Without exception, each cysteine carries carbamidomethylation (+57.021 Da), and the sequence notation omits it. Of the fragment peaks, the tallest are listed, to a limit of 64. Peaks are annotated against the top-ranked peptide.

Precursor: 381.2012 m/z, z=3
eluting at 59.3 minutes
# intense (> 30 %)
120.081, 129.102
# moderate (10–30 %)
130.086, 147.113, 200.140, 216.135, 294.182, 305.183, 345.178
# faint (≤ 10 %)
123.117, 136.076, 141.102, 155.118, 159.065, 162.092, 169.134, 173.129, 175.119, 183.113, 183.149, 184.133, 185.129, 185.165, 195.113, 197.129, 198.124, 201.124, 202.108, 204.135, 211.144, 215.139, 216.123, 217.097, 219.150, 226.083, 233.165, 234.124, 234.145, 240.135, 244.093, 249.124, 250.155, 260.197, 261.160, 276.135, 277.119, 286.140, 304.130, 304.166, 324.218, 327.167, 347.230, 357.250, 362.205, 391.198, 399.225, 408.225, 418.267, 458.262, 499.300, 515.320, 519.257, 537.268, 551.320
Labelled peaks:
y1	147.113
y2	294.182
y3	408.225
y4	537.268
b2	216.135
b3	345.178
b4	458.262
y1-H2O	129.102
y1-NH3	130.086
y3-NH3	391.198
y4-H2O	519.257
b2-H2O	198.124
b3-H2O	327.167
internal-EN-H2O	226.083
internal-IF-CO	233.165
internal-EN	244.093
internal-FE-CO	249.124
internal-IF	261.160
internal-FE	277.119
imm(F)	120.081
Best match: SKEIFENFK 99%
Modifications: none | Chemical formula: C53H80N12O16 | Precursor error: +0.2 ppm | Taxon: Fusobacterium nucleatum | Precursor neutral mass: 1140.582 Da

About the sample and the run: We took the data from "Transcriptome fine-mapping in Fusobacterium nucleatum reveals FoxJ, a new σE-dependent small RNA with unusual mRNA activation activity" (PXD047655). Species sampled: Fusobacterium nucleatum subsp. nucleatum ATCC 23726. Recorded for this sample: strain: ATCC 23726; material: cells; genome: NZ_CP028109.1. Protease for the digest: trypsin. Fragment spectra were generated by HCD and measured on Orbitrap Fusion.